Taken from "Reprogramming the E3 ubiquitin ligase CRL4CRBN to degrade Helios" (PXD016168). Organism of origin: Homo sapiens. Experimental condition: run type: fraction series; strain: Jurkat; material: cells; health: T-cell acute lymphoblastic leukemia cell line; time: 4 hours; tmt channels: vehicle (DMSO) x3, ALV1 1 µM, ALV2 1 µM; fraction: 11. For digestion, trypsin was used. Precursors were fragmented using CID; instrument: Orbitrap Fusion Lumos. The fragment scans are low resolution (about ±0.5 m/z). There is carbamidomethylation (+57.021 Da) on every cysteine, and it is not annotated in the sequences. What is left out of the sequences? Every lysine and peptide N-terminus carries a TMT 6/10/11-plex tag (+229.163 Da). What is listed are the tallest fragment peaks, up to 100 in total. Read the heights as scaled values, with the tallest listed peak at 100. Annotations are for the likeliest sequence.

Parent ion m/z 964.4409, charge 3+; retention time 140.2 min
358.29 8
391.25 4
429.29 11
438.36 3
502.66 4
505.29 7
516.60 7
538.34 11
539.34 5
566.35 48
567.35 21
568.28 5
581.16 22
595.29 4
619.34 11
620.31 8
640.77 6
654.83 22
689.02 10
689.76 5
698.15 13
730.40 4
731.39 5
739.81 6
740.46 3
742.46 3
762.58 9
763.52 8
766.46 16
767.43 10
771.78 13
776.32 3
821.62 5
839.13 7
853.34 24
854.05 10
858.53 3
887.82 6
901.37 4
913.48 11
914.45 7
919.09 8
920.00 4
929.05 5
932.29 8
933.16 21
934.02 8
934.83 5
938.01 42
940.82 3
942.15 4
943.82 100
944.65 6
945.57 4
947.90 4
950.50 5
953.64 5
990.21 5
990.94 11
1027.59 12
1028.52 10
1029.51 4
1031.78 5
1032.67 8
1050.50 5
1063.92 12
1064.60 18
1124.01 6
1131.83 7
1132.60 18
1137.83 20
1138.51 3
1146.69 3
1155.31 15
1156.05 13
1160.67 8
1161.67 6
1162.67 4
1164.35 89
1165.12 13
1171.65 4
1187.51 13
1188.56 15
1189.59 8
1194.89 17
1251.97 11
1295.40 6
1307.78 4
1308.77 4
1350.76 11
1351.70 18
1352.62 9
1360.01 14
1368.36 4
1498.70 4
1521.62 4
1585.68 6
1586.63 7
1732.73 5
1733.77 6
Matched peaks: b1 at 358.29, y3 at 391.25, b2 at 429.29, y4 at 505.29, a3 at 538.34, b3 at 566.35, b3+i at 567.35, b9^2 at 581.16, y5 at 619.34, b10^2 at 654.83, b11-H2O^2 at 689.02, b11^2 at 698.15, b5-H2O at 742.46, b12-H2O^2 at 762.58, y6 at 766.46, y6+i at 767.43, b12^2 at 771.78, b13^2 at 853.34, y7 at 913.48, y7+i at 914.45, b14^2 at 933.16, b15^2 at 990.21, y8 at 1027.59, y8+i at 1028.52, b8 at 1031.78, b16^2 at 1063.92, a9 at 1132.60, b9 at 1160.67, b9+i at 1161.67, y9 at 1187.51, b10 at 1307.78, b10+i at 1308.77, y10 or b21-NH3^2 at 1350.76
Possible sequences:
  QAHPPTGLEFSM[+15.9949]YCNFFNNSER: 99%
Mods: oxidation on M12; Formula: C124[13C]4H184N33[15N]O39S2; Matched intensity: 38%; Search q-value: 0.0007; Protein: Cleavage and polyadenylation specificity factor subunit 1 (CPSF1, Q10570); Protein positions: 7-28; Protein's organism: Homo sapiens; Neutral mass: 2890.301 Da; Residues the ladder does not order: P4-L8, S20-R22